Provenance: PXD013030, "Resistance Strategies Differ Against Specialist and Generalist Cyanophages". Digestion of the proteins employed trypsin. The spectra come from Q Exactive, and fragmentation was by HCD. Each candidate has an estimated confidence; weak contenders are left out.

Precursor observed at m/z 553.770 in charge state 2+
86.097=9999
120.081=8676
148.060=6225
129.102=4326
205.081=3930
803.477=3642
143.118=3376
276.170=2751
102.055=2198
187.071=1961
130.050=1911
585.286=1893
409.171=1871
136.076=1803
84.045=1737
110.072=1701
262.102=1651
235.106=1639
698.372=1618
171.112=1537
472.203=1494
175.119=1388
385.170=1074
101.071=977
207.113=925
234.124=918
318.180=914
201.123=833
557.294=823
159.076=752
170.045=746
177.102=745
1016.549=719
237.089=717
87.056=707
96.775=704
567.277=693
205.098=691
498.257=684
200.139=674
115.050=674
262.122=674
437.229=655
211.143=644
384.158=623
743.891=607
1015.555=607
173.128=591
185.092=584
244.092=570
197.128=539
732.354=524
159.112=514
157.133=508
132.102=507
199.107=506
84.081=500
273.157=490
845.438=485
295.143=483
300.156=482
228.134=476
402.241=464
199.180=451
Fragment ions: y1 +E 148.060, y2 +G 205.081, y3 +G 262.102, y4 +F 409.171, b2 +SP 185.092, b5 +TGE 472.203, b6 +I 585.286, b7 +I 698.372, b8 +F 845.438, y1-H2O 130.050, y2-H2O 187.071, y3-H2O 244.092, b6-H2O 567.277, a6 557.294, internal GG-CO 87.056, internal GG 115.050, internal TG 159.076, internal PT-CO 171.112, internal FG-CO 177.102, internal PT 199.107, internal FG 205.098, internal GEI 300.156, internal IFG 318.180, internal PTGE 385.170, internal PTGEI 498.257, Imm-E-H2O 84.045, Imm-L/I 86.097, Imm-E 102.055, Imm-F 120.081
Possible sequences: {"SPTGEIIFGGE": 0.99}
PTMs: none | Formula: C49H75N11O18 | Matched intensity: 60% | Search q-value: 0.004 | Neutral mass: 1105.525 Da | Specificity: one end was not made by the enzyme